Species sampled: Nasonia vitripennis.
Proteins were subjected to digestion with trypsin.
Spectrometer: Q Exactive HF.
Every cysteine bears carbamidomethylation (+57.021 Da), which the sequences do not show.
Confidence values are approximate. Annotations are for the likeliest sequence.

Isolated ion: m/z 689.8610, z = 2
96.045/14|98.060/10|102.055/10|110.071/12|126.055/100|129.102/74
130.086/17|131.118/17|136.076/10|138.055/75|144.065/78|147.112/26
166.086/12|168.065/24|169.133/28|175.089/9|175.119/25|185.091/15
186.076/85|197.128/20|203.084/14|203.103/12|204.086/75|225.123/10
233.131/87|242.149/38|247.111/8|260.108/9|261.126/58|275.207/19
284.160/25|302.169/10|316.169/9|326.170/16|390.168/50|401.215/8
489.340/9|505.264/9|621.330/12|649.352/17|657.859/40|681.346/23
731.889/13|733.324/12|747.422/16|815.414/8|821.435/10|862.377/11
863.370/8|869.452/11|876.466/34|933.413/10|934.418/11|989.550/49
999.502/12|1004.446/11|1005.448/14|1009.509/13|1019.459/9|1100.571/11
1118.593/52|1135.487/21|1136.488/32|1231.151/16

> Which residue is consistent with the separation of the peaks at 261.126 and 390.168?
The observed gap, 129.042, agrees with the residue mass of glutamate (E), 129.043.

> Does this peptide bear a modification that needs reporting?
Yes, it has oxidation on M1.

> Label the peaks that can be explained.
  147.112 y1+
  275.207 y2+
  489.340 y4+
  747.422 y6+
  876.466 y7+
  989.550 y8+
  1118.593 y9+
  261.126 b2+
  390.168 b3+
  129.102 y1-H2O+
  130.086 y1-NH3+
  197.128 b2-CH4SO+
  326.170 b3-CH4SO+
  233.131 a2+
  657.859 precursor-CH4SO++
  681.346 precursor-NH3++
  102.055 imm. E

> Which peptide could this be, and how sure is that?
M[+15.9949]LELEEETIKK - 99%

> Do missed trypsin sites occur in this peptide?
1; cleavage was missed after K10.

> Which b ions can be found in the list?
b2 and b3.

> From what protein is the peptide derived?
T-complex protein 1 subunit gamma (A0A7M6UMW5), residues 270 to 280.